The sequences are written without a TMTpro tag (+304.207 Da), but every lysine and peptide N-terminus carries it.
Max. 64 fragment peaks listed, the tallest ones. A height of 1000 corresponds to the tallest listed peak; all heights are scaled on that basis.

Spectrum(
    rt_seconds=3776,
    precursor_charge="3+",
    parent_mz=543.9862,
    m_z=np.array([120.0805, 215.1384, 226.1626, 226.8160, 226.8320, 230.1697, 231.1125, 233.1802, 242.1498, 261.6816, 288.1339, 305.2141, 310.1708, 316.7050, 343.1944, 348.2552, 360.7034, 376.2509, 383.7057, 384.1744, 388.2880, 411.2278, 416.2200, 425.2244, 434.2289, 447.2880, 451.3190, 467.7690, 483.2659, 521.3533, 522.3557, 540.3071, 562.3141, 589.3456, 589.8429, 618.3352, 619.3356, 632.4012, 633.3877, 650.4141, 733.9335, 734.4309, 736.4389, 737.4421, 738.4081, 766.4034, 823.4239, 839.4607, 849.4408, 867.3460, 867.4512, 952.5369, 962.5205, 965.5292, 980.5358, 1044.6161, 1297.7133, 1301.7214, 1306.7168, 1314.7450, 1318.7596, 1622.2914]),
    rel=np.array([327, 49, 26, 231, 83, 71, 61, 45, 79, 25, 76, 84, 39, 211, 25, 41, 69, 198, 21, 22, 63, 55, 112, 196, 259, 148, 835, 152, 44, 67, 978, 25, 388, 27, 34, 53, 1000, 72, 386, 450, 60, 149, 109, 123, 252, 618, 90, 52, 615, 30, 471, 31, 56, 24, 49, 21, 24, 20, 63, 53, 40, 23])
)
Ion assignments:
451.3190,y1
226.1626,y1 2+
522.3557,y2
261.6816,y2 2+
650.4141,y3
376.2509,b1
447.2880,b2
562.3141,b3
619.3356,b4
766.4034,b5
867.4512,b6
980.5358,b7
632.4012,y3-H2O
633.3877,y3-NH3
849.4408,b6-H2O
962.5205,b7-H2O
348.2552,a1
738.4081,a5
839.4607,a6
952.5369,a7
215.1384,TL internal
242.1498,LQ internal
343.1944,TLQ internal
120.0805,Imm-F
305.2141,intact tag
Best hit: AADGFTLQAK
Probability: 99%
Elemental formula: C61[13C]14H122N14[15N]4O21
Theoretical neutral mass: 1628.9383 Da
Precursor error: -0.9 ppm
Bonds covered: 9 of 9
Protein: Uncharacterized protein (Bd1580, Q6MMP6)
Residues: 81-90

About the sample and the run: This one is from Bdellovibrio bacteriovorus HD100. Experimental condition: strain: HD100 and K-12 MG1655; material: cell pellet; genotype: wild type; medium: Ca/HEPES buffer. enzyme=trypsin. The measurements were made on Orbitrap Fusion Lumos.